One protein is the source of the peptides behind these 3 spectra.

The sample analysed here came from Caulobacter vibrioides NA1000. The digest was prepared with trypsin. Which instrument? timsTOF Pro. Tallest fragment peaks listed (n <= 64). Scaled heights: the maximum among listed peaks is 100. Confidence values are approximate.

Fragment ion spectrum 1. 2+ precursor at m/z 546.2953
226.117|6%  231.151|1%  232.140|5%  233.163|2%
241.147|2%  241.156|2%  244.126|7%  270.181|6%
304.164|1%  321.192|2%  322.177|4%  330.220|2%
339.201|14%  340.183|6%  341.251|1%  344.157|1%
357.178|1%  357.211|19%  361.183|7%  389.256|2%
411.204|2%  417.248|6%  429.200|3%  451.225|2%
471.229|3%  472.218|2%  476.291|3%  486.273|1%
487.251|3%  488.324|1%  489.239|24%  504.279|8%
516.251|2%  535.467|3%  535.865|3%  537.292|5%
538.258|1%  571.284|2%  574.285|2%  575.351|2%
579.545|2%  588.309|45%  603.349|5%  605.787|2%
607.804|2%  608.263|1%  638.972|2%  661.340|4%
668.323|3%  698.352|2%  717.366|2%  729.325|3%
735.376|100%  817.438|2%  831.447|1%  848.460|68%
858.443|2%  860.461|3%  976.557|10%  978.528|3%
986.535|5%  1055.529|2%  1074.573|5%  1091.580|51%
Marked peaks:
y2+ +GR 232.140
y3+ +E 361.183
y4+ +Q 489.239
y5+ +V 588.309
y6+ +F 735.376
y7+ +L 848.460
y8+ +K 976.557
b2+ +DK 244.126
b3+ +L 357.211
b4+ +F 504.279
b5+ +V 603.349
b7+ +QE 860.461
y3-NH3+ 344.157
y4-H2O+ 471.229
y4-NH3+ 472.218
y5-NH3+ 571.284
y6-H2O+ 717.366
b2-H2O+ 226.117
b3-H2O+ 339.201
b3-NH3+ 340.183
b4-H2O+ 486.273
b4-NH3+ 487.251
a5+ 575.351
precursor-H2O++ 537.292
precursor+ 1091.580
internal-VQE 357.178
internal-KLF 389.256
internal-KLFV 488.324
Call: DKLFVQEGR, 99%

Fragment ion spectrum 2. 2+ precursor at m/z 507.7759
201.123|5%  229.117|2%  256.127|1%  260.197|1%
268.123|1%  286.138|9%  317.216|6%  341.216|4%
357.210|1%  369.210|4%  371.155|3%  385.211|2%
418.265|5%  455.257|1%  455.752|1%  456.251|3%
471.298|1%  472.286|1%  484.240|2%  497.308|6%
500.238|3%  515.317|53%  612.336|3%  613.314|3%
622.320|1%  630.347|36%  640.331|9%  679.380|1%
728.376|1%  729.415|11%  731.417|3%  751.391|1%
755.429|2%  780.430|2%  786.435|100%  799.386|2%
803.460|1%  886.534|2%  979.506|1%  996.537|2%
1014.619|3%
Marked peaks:
y2+ +LK 260.197
y3+ +G 317.216
y4+ +T 418.265
y5+ +P 515.317
y6+ +D 630.347
y7+ +V 729.415
y8+ +G 786.435
b2+ +DL 229.117
b3+ +G 286.138
b4+ +V 385.211
b5+ +D 500.238
y5-H2O+ 497.308
y6-H2O+ 612.336
y6-NH3+ 613.314
a2+ 201.123
a4+ 357.210
internal-PTG 256.127
internal-DPTG 371.155
Call: DLGVDPTGLK, 99%

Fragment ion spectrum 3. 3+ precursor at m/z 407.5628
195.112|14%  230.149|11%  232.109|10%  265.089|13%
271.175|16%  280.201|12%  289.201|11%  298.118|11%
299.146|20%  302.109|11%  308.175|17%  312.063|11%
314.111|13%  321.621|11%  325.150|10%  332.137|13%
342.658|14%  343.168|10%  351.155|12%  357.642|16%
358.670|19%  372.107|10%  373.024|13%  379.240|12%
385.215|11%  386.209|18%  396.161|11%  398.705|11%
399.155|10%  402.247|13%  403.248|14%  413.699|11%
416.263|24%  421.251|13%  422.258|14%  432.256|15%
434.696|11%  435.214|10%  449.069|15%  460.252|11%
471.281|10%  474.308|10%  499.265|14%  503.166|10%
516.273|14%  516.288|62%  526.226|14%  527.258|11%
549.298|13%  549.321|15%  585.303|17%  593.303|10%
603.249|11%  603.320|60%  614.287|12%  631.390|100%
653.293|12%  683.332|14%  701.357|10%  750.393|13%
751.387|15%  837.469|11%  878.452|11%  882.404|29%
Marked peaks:
y3+ +NIR 402.247
y4+ +N 516.288
y5+ +S 603.320
y6+ +F 750.393
y7+ +Q 878.452
y2-NH3+ 271.175
y3-NH3+ 385.215
y4-NH3+ 499.265
y5-H2O+ 585.303
Call: LKTQFSNNIR, 99%

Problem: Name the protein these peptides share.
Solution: 3-oxoacyl-(Acyl-carrier-protein) synthase III (CCNA_01509, A0A0H3C9K7).

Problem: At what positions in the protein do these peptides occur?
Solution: LKTQFSNNIR (227-236), DKLFVQEGR (254-262), DLGVDPTGLK (282-291).

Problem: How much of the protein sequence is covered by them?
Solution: The sequence coverage is 29 of 371 residues, equal to 8%.